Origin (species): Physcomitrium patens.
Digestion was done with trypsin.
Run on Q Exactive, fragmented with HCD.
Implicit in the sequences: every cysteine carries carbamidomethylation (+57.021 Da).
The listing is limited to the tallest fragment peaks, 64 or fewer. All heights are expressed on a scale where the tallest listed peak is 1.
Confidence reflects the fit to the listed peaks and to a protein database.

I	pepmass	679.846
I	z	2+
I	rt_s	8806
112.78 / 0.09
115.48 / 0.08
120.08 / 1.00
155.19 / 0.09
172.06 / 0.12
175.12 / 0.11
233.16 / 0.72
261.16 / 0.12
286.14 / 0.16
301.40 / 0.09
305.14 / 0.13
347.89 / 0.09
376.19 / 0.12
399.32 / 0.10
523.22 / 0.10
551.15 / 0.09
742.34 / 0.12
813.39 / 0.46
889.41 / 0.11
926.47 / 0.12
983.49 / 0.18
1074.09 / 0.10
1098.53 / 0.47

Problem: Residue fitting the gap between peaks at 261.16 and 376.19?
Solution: The residue matching the gap of 115.03 is aspartate (D), residue mass 115.03.

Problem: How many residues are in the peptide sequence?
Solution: Number of residues: 11.

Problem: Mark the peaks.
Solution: 175.12 [y1] | 742.34 [y5] | 813.39 [y6] | 926.47 [y7] | 983.49 [y8] | 1098.53 [y9] | 261.16 [b2] | 376.19 [b3] | 233.16 [a2] | 286.14 [IDG internal] | 120.08 [imm. F]

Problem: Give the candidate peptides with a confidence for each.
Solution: FIDGLAFEYQR, 90%